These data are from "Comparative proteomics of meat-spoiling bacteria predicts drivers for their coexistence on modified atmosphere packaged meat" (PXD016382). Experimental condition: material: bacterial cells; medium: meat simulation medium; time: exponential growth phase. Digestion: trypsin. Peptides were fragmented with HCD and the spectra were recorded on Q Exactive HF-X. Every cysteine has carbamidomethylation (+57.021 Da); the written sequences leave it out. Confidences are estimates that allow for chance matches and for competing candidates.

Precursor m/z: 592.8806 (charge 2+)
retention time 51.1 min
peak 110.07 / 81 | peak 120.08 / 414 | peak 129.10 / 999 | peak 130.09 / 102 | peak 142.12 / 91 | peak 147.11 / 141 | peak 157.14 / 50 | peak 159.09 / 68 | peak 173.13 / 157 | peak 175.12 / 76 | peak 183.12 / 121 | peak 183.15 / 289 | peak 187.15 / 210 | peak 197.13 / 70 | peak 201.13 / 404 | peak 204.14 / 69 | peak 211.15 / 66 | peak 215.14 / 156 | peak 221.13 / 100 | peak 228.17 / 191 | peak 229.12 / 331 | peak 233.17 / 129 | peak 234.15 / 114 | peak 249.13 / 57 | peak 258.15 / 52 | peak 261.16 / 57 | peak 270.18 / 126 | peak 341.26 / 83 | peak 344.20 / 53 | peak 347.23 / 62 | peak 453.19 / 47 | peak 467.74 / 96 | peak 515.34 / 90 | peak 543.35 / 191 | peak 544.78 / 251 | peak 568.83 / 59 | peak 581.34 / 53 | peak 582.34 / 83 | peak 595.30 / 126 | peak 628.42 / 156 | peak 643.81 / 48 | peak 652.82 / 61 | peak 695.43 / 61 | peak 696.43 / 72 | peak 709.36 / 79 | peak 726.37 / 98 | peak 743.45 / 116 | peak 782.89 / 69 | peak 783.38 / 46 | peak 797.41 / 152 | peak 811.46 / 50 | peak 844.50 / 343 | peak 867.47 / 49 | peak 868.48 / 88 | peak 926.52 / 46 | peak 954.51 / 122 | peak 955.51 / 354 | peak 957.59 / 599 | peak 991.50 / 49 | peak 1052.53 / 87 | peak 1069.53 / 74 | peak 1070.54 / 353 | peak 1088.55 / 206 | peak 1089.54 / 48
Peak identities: {"175.12": "y1", "515.34": "y5", "628.42": "y6", "743.45": "y7", "844.50": "y8", "957.59": "y9", "543.35": "y10^2", "228.17": "b2", "341.26": "b3", "211.15": "b2-NH3"}
Suggested sequence: VKLTDLGLGLR
P(correct): 0.99
Close rivals: -
Modifications: none
Chemical formula: C53H97N15O15
Calculated monoisotopic mass: 1183.7289 Da
Precursor error: +15.0 ppm
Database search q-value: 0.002
Organism: Brochothrix thermosphacta
Precursor neutral mass: 1183.747 Da
Order not fixed by the main ion series: G7-L10